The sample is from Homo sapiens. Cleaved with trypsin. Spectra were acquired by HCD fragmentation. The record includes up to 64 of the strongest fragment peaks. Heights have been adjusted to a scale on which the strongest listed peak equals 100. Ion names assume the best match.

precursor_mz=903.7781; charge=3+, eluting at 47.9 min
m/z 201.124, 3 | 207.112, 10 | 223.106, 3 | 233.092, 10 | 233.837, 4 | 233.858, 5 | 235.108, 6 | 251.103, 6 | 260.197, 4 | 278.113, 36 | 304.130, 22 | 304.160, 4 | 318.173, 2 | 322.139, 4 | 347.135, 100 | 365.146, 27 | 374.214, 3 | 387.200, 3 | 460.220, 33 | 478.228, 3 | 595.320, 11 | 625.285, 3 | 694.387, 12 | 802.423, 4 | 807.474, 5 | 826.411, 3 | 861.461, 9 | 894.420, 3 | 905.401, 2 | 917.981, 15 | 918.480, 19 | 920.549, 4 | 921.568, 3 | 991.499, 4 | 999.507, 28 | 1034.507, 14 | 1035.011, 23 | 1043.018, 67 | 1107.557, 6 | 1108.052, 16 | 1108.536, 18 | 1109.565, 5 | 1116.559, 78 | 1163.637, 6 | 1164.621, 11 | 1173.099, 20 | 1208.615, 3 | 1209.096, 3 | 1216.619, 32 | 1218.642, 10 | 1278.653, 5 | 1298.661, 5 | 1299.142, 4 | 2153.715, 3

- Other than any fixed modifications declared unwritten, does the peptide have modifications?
  Yes, it carries carbamylation on the N-terminus.

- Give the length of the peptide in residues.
  Residues: 22.

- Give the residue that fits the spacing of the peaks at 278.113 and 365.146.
  They sit 87.033 apart, and that matches serine (S) (residue mass 87.032).

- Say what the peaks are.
  y2 +ER 304.160
y4 +YK 595.320
y5 +V 694.387
y6 +L 807.474
y7 +L 920.549
y9 +NE 1163.637
y10 +D 1278.653
y15++ 917.981
y16++ +Y 999.507
y17++ +S 1043.018
y18++ +F 1116.559
y19++ +L 1173.099
y20++ +S 1216.619
b2 +(carb)-AY 278.113
b3 +S 365.146
b4 +L 478.228
y17-NH3++ 1034.507
y18-H2O++ 1107.557
y18-NH3++ 1108.052
b3-H2O 347.135
b4-H2O 460.220
internal SL 201.124
internal FS-CO 207.112
internal YS-CO 223.106
internal YS-H2O 233.092
internal FS 235.108
internal YS 251.103
y15++ isotope 918.480
y17-NH3++ isotope 1035.011

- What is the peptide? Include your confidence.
  #1 (carb)-AYSLFSYNTQGRDNELLVYKER (99%)

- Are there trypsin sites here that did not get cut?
  Yes; the enzyme missed 2, after R12 and K20.

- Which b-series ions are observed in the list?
  b2, b3 and b4.